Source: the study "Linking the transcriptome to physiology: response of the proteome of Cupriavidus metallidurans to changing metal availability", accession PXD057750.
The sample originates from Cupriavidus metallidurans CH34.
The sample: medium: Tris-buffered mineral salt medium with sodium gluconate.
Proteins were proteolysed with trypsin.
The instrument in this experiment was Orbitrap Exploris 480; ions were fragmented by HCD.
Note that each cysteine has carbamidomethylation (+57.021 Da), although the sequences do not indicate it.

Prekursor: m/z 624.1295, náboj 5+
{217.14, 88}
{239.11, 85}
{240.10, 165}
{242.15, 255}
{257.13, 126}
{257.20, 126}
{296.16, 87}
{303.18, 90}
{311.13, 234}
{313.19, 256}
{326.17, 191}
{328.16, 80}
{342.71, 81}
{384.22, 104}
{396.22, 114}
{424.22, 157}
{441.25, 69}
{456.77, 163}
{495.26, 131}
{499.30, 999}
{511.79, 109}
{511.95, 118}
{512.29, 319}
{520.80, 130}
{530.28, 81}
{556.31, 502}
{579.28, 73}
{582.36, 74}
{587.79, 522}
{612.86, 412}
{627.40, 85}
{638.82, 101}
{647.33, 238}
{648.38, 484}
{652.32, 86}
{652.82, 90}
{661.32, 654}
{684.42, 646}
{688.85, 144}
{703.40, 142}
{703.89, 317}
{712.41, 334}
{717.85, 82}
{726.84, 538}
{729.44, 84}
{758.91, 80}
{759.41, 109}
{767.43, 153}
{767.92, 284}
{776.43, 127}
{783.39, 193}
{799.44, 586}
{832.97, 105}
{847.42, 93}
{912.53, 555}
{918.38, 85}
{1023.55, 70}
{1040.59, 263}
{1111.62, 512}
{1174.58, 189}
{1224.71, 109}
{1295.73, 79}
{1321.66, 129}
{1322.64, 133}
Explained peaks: 303.18 (y2) | 499.30 (y4) | 627.40 (y5) | 684.42 (y6) | 342.71 (y6^2+) | 799.44 (y7) | 912.53 (y8) | 456.77 (y8^2+) | 1040.59 (y9) | 520.80 (y9^2+) | 1111.62 (y10) | 556.31 (y10^2+) | 1224.71 (y11) | 612.86 (y11^2+) | 648.38 (y12^2+) | 712.41 (y13^2+) | 776.43 (y14^2+) | 832.97 (y15^2+) | 257.20 (b2) | 582.36 (b5) | 530.28 (b10^2+) | 1174.58 (b11) | 587.79 (b11^2+) | 661.32 (b12^2+) | 726.84 (b13^2+) | 783.39 (b14^2+) | 847.42 (b15^2+) | 1023.55 (y9-NH3) | 511.79 (y9-H2O^2+) | 512.29 (y9-NH3^2+) | 703.40 (y13-H2O^2+) | 703.89 (y13-NH3^2+) | 767.43 (y14-H2O^2+) | 767.92 (y14-NH3^2+) | 579.28 (b11-NH3^2+) | 652.32 (b12-H2O^2+) | 652.82 (b12-NH3^2+) | 717.85 (b13-H2O^2+) | 242.15 (internal LQ) | 257.13 (internal QQ) | 313.19 (internal QAI) | 326.17 (internal PVE) | 328.16 (internal QQA) | 384.22 (internal QAIA) | 441.25 (internal LQQA)
Leading candidate: KKPVEFGSADDFMLQQAIAQLDGKPVQR (99%)
Modified residues: none; Molecular formula: C138H222N38O42S; Theoretical neutral mass: 3115.6125 Da; Precursor error: -0.4 ppm; Cleavages seen: 18 of 27; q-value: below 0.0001; Protein: C-terminal processing peptidase (ctpA, Q1LRU0); Protein's organism: Cupriavidus metallidurans; Neutral mass: 3115.611 Da; Order not shown by the fragments: P3-E5, F6-D10, P25-V26, Q27-R28